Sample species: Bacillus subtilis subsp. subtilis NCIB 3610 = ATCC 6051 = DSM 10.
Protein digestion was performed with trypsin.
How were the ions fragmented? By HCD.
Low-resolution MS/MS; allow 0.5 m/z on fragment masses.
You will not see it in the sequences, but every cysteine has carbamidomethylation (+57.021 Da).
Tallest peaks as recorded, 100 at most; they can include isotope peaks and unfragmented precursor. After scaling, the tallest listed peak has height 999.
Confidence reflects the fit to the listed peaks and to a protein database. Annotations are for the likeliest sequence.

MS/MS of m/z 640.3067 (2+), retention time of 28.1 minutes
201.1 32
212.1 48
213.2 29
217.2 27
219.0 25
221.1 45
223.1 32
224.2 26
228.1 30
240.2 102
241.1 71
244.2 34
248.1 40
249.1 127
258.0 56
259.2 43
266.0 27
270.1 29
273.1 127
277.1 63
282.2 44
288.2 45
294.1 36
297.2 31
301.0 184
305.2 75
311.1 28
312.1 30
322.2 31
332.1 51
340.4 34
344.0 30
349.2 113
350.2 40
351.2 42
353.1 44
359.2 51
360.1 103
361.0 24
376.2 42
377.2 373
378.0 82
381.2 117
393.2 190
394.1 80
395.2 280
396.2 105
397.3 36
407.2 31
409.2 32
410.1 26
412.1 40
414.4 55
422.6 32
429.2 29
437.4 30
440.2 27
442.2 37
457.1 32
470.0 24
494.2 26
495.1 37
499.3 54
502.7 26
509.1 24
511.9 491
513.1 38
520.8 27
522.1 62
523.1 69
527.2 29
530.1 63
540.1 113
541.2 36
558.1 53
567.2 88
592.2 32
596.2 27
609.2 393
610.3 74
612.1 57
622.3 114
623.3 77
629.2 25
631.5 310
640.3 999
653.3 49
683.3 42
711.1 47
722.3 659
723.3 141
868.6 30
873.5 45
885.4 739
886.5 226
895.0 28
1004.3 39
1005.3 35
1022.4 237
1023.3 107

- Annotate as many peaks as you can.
  322.2 → y2 +FR
393.2 → y3 +A
522.1 → y4 +E
609.2 → y5 +S
722.3 → y6 +I
885.4 → y7 +Y
1022.4 → y8 +H
511.9 → y8++
258.0 → b2 +EQ
395.2 → b3 +H
558.1 → b4 +Y
376.2 → y3-NH3
592.2 → y5-NH3
240.2 → b2-H2O
377.2 → b3-H2O
540.1 → b4-H2O
653.3 → b5-H2O
530.1 → a4
631.5 → parent-H2O++
396.2 → b3 13C
610.3 → y5 13C
723.3 → y6 13C
886.5 → y7 13C
1023.3 → y8 13C

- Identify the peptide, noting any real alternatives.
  {"EQHYISEAFR": "very high"}